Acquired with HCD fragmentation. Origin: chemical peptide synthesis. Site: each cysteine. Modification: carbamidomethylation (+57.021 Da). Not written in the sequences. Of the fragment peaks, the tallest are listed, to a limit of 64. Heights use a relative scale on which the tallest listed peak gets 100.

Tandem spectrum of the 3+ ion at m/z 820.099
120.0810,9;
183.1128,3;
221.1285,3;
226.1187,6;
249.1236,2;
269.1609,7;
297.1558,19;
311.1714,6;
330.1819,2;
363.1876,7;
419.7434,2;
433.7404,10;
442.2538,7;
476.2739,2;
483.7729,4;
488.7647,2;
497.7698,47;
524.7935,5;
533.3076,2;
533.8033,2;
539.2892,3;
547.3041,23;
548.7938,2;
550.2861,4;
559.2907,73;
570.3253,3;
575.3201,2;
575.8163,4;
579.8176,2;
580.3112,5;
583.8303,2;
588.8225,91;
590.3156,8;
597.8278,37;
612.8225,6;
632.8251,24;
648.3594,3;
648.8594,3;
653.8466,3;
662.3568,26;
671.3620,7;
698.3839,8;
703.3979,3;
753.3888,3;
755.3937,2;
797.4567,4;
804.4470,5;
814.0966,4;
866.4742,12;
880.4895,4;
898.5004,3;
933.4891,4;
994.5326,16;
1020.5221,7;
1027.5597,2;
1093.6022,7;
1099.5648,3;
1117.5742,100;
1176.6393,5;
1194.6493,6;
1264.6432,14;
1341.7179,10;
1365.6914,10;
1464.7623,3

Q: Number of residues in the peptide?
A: The peptide has 24 residues.

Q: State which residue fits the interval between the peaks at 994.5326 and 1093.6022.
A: Gap of 99.0696 observed, consistent with residue mass 99.0684 for valine (V).

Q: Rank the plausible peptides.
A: AGPAPKGSSLQVTFPSETLNLSEK - 99%

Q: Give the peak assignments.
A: 363.19 [y3]; 476.27 [y4]; 590.32 [y5]; 703.40 [y6]; 804.45 [y7]; 933.49 [y8]; 1020.52 [y9]; 1117.57 [y10]; 559.29 [y10 2+]; 1264.64 [y11]; 632.83 [y11 2+]; 1365.69 [y12]; 1464.76 [y13]; 226.12 [b3]; 297.16 [b4]; 753.39 [b9]; 866.47 [b10]; 433.74 [b10 2+]; 994.53 [b11]; 497.77 [b11 2+]; 1093.60 [b12]; 547.30 [b12 2+]; 1194.65 [b13]; 597.83 [b13 2+]; 1341.72 [b14]; 671.36 [b14 2+]; 1099.56 [y10-H2O]; 550.29 [y10-H2O 2+]; 488.76 [b11-H2O 2+]; 1176.64 [b13-H2O]; 588.82 [b13-H2O 2+]; 662.36 [b14-H2O 2+]; 269.16 [a4]; 814.10 [parent-H2O 3+]; 221.13 [internal-TF-CO]; 249.12 [internal-TF]; 570.33 [internal-PKGSSL]; 120.08 [immonium F]

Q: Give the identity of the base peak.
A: Peak at m/z 1117.5742, assigned y10: the last 10 residues (PSETLNLSEK), charge 1+.

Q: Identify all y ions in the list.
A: y3, y4, y5, y6, y7, y8, y9, y10, y11, y12 and y13.